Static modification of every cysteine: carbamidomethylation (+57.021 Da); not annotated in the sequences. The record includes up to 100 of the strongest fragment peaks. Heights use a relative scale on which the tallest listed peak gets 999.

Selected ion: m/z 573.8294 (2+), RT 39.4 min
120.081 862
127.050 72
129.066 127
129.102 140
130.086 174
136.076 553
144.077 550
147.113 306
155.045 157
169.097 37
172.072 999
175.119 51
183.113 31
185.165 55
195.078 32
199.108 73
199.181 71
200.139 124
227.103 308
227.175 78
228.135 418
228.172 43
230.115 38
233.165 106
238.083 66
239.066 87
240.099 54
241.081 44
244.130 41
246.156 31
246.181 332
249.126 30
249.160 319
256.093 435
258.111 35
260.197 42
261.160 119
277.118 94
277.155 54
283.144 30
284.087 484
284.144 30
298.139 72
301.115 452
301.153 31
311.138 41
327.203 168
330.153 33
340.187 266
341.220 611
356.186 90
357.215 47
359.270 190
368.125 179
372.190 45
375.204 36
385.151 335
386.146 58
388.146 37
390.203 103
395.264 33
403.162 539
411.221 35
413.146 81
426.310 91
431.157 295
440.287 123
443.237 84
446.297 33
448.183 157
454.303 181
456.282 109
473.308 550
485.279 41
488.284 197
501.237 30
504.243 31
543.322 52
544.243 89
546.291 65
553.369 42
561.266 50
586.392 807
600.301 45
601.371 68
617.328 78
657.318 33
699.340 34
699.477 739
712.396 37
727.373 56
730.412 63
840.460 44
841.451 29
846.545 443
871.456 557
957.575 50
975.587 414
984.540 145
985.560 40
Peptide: [Carbamyl]-QEFLINLVK - 0.80
Matched peaks:
ion	m/z
Imm-F	120.08
y1-18	129.10
y1-17	130.09
a1	144.08
y1	147.11
b1	172.07
int. LI-28	199.18
int. IN-28	200.14
int. LI	227.18
int. IN	228.14
y2-18	228.17
int. FL-28	233.17
y2	246.18
int. EF-28	249.13
int. FL	261.16
int. EF	277.12
b2-17	284.09
b2	301.12
int. NLV	327.20
int. LIN	341.22
y3	359.27
int. EFL-18	372.19
int. EFL	390.20
b3-17	431.16
int. INLV	440.29
b3	448.18
int. LINL	454.30
y4-17	456.28
y4	473.31
int. FLIN	488.28
b4-17	544.24
b4	561.27
y5	586.39
b5-17	657.32
y6	699.48
y7	846.55
y8-18	957.58
y8	975.59

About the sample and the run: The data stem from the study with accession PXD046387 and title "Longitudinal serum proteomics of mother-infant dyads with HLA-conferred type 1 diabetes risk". Organism(s): Homo sapiens. Experimental condition: material: cord blood serum; clinical group: HLA-conferred type 1 diabetes risk; time: birth. For digestion, trypsin was used. For these measurements the instrument was Q Exactive HF and fragmentation was done by HCD.